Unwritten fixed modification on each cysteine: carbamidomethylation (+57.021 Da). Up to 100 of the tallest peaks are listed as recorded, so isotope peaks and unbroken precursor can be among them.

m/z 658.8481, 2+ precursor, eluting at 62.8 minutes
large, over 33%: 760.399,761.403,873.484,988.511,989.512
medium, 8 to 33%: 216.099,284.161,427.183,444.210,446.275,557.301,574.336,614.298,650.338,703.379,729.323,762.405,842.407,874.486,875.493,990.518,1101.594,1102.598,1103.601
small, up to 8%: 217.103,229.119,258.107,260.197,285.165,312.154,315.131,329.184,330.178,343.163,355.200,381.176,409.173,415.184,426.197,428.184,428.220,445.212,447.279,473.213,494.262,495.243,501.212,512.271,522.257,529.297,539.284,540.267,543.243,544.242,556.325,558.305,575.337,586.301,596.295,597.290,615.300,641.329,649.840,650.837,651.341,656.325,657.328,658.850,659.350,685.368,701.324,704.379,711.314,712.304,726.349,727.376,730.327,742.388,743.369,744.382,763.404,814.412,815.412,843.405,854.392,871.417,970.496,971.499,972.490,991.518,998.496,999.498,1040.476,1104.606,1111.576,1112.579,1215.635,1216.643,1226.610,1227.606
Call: TNIDIGEQWLK
Estimated confidence: firm, 99%
Elemental formula: C59H93N15O19
Bond coverage: 9 of 10
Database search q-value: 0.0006
Precursor neutral mass: 1315.682 Da
Fragment matches: b2+ (216.099), b2+ isotope (217.103), ID internal (229.119), EQ internal (258.107), y2+ (260.197), b3-NH3+ (312.154), GEQ internal (315.131), b3+ (329.184), NID internal (343.163), DIGE internal (415.184), b4-H2O+ (426.197), b4-NH3+ (427.183), b4-NH3+ isotope (428.184), b4+ (444.210), b4+ isotope (445.212), y3+ (446.275), y3+ isotope (447.279), GEQW internal (501.212), b5-H2O+ (539.284), b5-NH3+ (540.267), y4-H2O+ (556.325), y4+ (574.336), y4+ isotope (575.337), b6-NH3+ (597.290), precursor-H2O++ (649.840), precursor-NH3++ (650.338), precursor-NH3++ isotope (650.837), precursor-NH3++ 2nd isotope (651.341), precursor++ (658.850), precursor++ isotope (659.350), y5-H2O+ (685.368), y5+ (703.379), y5+ isotope (704.379), y6-H2O+ (742.388), y6+ (760.399), y6+ isotope (761.403), y6+ 2nd isotope (762.405), y6+ 3rd isotope (763.404), b8-NH3+ (854.392), b8+ (871.417), y7+ (873.484), y7+ isotope (874.486), y7+ 2nd isotope (875.493), y8-H2O+ (970.496), y8+ (988.511), y8+ isotope (989.512), y8+ 2nd isotope (990.518), y8+ 3rd isotope (991.518), b9-NH3+ (1040.476), y9+ (1101.594), y9+ isotope (1102.598), y9+ 2nd isotope (1103.601), y9+ 3rd isotope (1104.606), y10+ (1215.635), y10+ isotope (1216.643)

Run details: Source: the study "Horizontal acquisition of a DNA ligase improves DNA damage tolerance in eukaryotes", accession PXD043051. Sample organism: Adineta vaga. Experimental condition: material: whole animal soluble protein extract. Cleaved with trypsin. Spectrometer: timsTOF Pro.